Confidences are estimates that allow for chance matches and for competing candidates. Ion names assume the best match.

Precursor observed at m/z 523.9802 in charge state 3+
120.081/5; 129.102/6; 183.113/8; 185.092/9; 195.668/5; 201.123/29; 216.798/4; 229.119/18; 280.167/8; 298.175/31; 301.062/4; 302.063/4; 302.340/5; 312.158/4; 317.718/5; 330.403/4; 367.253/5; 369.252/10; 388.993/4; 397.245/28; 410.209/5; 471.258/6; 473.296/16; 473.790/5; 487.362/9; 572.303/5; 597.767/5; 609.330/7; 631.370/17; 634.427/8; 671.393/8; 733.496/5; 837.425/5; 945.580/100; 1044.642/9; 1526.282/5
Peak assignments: 487.362 -> y4, 634.427 -> y5, 317.718 -> y5 2+, 733.496 -> y6, 367.253 -> y6 2+, 945.580 -> y8, 473.296 -> y8 2+, 1044.642 -> y9, 229.119 -> b2, 837.425 -> b8, 129.102 -> y1-H2O, 201.123 -> a2, 298.175 -> a3, 185.092 -> int. PS, 312.158 -> int. VPD, 397.245 -> int. PSLV, 120.081 -> imm. F
Top candidate: LDPSLVPDVFLVKK - 90%
Calculated monoisotopic mass: 1568.9178 Da
Precursor error: +0.6 ppm
Share of listed intensity explained: 71%
From protein: 60S ribosomal export protein NMD3 (LOC113500737, A0A7E5W9V3)
Location: 397-410
Species: Trichoplusia ni
Precursor neutral mass: 1568.919 Da
Order not shown by the fragments: L1-D2, P3-L5, P7-D8, L11-K14

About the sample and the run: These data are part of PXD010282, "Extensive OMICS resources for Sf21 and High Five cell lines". The study's record names Spodoptera frugiperda and Trichoplusia ni. Sample conditions: strain: High Five; material: cells; extract: tryptic peptides, high pH reversed-phase prefractionated; method: MaxQuant Andromeda peak list, HCD FTMS. The proteins underwent trypsin digestion. Note that fragments of known charge are reported as if singly charged.